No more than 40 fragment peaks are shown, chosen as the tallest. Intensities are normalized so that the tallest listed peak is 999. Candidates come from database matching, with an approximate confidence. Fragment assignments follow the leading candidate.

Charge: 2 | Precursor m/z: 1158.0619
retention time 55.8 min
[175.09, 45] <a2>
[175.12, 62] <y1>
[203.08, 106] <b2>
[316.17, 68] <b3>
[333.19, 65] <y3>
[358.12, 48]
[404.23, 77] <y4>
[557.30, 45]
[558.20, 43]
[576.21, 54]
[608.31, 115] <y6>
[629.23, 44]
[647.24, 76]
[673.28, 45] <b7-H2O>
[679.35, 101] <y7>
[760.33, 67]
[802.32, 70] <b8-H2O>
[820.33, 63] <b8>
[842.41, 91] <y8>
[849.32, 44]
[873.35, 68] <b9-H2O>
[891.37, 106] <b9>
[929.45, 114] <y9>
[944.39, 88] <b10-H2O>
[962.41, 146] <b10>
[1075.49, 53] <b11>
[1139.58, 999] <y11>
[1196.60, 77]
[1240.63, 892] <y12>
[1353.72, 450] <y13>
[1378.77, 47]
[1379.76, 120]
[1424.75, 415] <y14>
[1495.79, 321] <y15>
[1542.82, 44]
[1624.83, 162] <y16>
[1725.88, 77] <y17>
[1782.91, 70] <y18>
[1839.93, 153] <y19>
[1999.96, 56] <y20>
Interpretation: AMIC[Carbamidomethyl]GGTEAAITPLSYAGFASAR
Probability: 0.99
Alternatives: nothing close
Elemental formula: C100H159N27O32S2
Calculated monoisotopic mass: 2314.1086 Da
Explained intensity: 88%
Neutral mass: 2314.109 Da
Order not shown by the fragments: A1-M2, P13-L14, G18-F19, S21-A22

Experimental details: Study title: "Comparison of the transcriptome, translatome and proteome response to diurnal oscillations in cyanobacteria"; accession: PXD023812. Biological source: Synechocystis sp. PCC 6803 substr. GT-I. Recorded for this sample: strain: PCC 6803 substrain GT-I; material: cells; medium: BG-11; setting: turbidostat photobioreactor, artificial day-night light regime, 7% CO2. Digestion: trypsin. Spectra were acquired by HCD fragmentation; the instrument was Q Exactive HF.